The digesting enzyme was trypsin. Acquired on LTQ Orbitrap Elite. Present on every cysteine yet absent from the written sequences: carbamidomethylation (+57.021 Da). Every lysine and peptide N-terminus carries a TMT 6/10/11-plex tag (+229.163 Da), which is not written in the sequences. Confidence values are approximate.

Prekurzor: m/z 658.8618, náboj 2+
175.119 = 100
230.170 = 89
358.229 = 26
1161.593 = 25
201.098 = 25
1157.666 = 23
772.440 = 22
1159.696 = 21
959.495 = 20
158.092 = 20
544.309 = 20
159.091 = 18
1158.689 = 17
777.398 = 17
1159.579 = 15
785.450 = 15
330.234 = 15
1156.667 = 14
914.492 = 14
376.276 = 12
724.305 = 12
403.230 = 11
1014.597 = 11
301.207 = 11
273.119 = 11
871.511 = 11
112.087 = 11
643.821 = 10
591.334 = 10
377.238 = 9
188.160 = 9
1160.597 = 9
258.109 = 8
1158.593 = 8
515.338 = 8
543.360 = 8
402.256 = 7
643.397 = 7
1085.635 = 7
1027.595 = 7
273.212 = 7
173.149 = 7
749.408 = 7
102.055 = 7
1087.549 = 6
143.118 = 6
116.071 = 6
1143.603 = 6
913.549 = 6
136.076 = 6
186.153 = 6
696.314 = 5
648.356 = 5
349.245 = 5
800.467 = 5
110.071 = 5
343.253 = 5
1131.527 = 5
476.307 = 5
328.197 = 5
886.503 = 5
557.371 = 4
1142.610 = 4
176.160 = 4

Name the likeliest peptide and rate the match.
QWLQEIDR, high, 98%

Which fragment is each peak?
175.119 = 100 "y1"
230.170 = 89 "tag ion"
358.229 = 26 "b1"
1161.593 = 25 "unassigned"
201.098 = 25 "unassigned"
1157.666 = 23 "unassigned"
772.440 = 22 "unassigned"
1159.696 = 21 "unassigned"
959.495 = 20 "y7"
158.092 = 20 "y1-NH3"
544.309 = 20 "b2"
159.091 = 18 "imm. W"
1158.689 = 17 "unassigned"
777.398 = 17 "unassigned"
1159.579 = 15 "unassigned"
785.450 = 15 "b4"
330.234 = 15 "a1"
1156.667 = 14 "unassigned"
914.492 = 14 "b5"
376.276 = 12 "unassigned"
724.305 = 12 "unassigned"
403.230 = 11 "y3"
1014.597 = 11 "unassigned"
301.207 = 11 "unassigned"
273.119 = 11 "y2-NH3"
871.511 = 11 "unassigned"
112.087 = 11 "imm. R-NH3"
643.821 = 10 "unassigned"
591.334 = 10 "unassigned"
377.238 = 9 "unassigned"
188.160 = 9 "unassigned"
1160.597 = 9 "unassigned"
258.109 = 8 "unassigned"
1158.593 = 8 "unassigned"
515.338 = 8 "unassigned"
543.360 = 8 "unassigned"
402.256 = 7 "unassigned"
643.397 = 7 "unassigned"
1085.635 = 7 "unassigned"
1027.595 = 7 "unassigned"
273.212 = 7 "unassigned"
173.149 = 7 "unassigned"
749.408 = 7 "unassigned"
102.055 = 7 "imm. E"
1087.549 = 6 "unassigned"
143.118 = 6 "unassigned"
116.071 = 6 "unassigned"
1143.603 = 6 "unassigned"
913.549 = 6 "unassigned"
136.076 = 6 "unassigned"
186.153 = 6 "unassigned"
696.314 = 5 "unassigned"
648.356 = 5 "unassigned"
349.245 = 5 "unassigned"
800.467 = 5 "unassigned"
110.071 = 5 "unassigned"
343.253 = 5 "unassigned"
1131.527 = 5 "unassigned"
476.307 = 5 "unassigned"
328.197 = 5 "unassigned"
886.503 = 5 "a5"
557.371 = 4 "unassigned"
1142.610 = 4 "b7"
176.160 = 4 "unassigned"

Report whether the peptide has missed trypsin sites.
It has none.